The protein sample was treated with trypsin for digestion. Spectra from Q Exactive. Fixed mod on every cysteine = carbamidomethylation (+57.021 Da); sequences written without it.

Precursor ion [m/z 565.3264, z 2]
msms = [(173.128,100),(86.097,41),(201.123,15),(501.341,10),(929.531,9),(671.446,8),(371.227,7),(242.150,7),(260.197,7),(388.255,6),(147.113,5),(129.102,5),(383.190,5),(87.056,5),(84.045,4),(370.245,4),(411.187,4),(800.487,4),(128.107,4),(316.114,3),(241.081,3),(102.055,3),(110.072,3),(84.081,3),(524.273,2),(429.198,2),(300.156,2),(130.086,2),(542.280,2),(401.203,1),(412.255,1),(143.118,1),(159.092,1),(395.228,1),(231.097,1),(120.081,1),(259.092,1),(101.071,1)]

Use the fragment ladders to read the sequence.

Precursor neutral mass is 1128.638 Da (m/z 565.3264, charge state 2+).

y ladder, starting at 19.018 for water plus a proton, read from the C-terminus:
y1 147.113: +128.095 = K
y2 260.197: +113.084 = L/I
y3 388.255: +128.058 = Q
y4 501.341: +113.086 = L/I
y6 671.446: +170.105 = a gap that could be A + V, or G + L/I
y7 800.487: +129.041 = E
y8 929.531: +129.044 = E
End of the y ladder to MH+: 200.11 = a gap that could be L/I + S, or T + V

Result: <200.11>EE<170.105>LQLK, incomplete where a mass is shown. Each L may be isoleucine.

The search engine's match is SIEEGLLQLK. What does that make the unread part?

The gap of 200.11 is SI, calculated 200.116.
The gap of 170.105 is GL, calculated 170.106.
Total: 1128.639 Da calculated, 1128.638 Da from the precursor.

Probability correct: 99%
Marked peaks: 173.13 is a2 | 86.10 is L/I immonium | 201.12 is b2 | 501.34 is y4 | 929.53 is y8 | 671.45 is y6 | 371.23 is y3-NH3 | 242.15 is LQ internal | 260.20 is y2 | 388.26 is y3 | 147.11 is y1 | 129.10 is y1-H2O | 84.05 is E-H2O immonium | 370.25 is y3-H2O | 800.49 is y7 | 316.11 is EEG internal | 241.08 is EE-H2O internal | 102.06 is E immonium | 84.08 is K-NH3 immonium | 429.20 is IEEG internal | 300.16 is EGL internal | 130.09 is y1-NH3 | 412.26 is GLLQ internal | 231.10 is EE-CO internal | 259.09 is EE internal | 101.07 is Q immonium